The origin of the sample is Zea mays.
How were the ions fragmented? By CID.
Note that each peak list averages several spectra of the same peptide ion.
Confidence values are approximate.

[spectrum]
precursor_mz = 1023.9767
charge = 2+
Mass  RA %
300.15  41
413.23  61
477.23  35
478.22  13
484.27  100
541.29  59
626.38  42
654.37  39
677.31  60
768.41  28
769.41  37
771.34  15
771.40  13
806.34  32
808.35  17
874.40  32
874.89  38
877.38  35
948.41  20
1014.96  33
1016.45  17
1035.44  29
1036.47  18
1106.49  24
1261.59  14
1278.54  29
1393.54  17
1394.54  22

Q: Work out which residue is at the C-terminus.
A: Lysine, written K.

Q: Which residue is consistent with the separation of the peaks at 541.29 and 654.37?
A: The step is 113.08; leucine or isoleucine (L/I) has residue mass 113.08 and matches it.

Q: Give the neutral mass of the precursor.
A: The neutral mass is 2045.939 Da, from (m/z − 1.00728) × 2.

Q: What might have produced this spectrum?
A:
1) DALLAGIDGDASAAEAEGGSEK [secure, 99%]

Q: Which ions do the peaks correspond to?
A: 484.27 [b5]; 413.23 [b4]; 677.31 [y7]; 541.29 [b6]; 626.38 [a7]; 300.15 [b3]; 654.37 [b7]; 874.89 [y19^2+ isotope]; 769.41 [b8]; 477.23 [y5]; 877.38 [y9]; 1014.96 [parent-H2O^2+]; 806.34 [y8]; 874.40 [y19^2+]; 1035.44 [y11]; 1278.54 [y14]; 1106.49 [y12]; 1394.54 [y15 isotope]; 948.41 [y10]; 1393.54 [y15]

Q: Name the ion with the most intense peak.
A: What appears at m/z 484.27 is b5, namely the first 5 residues (DALLA), charge 1+.

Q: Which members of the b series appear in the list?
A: b3, b4, b5, b6, b7 and b8.

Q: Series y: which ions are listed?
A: y5, y7, y8, y9, y10, y11, y12, y14, y15 and y19.